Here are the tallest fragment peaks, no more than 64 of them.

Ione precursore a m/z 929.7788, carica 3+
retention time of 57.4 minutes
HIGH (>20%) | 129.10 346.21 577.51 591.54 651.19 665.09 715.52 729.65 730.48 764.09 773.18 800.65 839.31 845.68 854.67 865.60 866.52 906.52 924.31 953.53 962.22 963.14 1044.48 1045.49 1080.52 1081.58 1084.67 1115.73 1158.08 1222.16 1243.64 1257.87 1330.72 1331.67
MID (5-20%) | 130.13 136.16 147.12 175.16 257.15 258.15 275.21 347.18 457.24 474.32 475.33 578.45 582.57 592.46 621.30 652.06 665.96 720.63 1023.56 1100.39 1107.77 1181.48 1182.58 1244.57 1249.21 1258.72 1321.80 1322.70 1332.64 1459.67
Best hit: GSPYRESPLGHFESYGGTPFFQAQK (prob. 99%)
Modified residues: none; Error: +2.0 ppm; Share of listed intensity explained: 50%; Backbone bonds with an ion: 13 of 24; Taxon: Mus musculus; Observed mass: 2786.315 Da; Order taken from the database: G1-G10, G17-T18, P19-F20
What each peak is: {"591.54": "b11++", "729.65": "b13++", "962.22": "b18++", "665.09": "b12++", "865.60": "y7", "773.18": "b14++", "764.09": "b14-H2O++", "1080.52": "y10", "1044.48": "b10", "866.52": "y7 iso1", "1045.49": "b10 iso1", "854.67": "b15++", "1243.64": "y11", "1330.72": "y12", "346.21": "y3", "129.10": "y1-H2O", "1023.56": "y9", "258.15": "y2-NH3", "1181.48": "b11", "1244.57": "y11 iso1", "147.12": "y1", "621.30": "y5", "136.16": "imm. Y", "1182.58": "b11 iso1", "457.24": "y4-NH3", "474.32": "y4", "275.21": "y2", "1459.67": "y13", "257.15": "y2-H2O"}

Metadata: The sample analysed here came from Mus musculus. Sample conditions: strain: TX1072 female embryonic stem cell line or derived clone; material: embryonic stem cell nuclear extract; extract: anti-FLAG immunoprecipitation, on-bead digest. Proteins were cut into peptides with trypsin. The spectra come from Orbitrap Fusion, and fragmentation was by HCD. Fragments were measured at unit resolution, so match them within 0.5 m/z.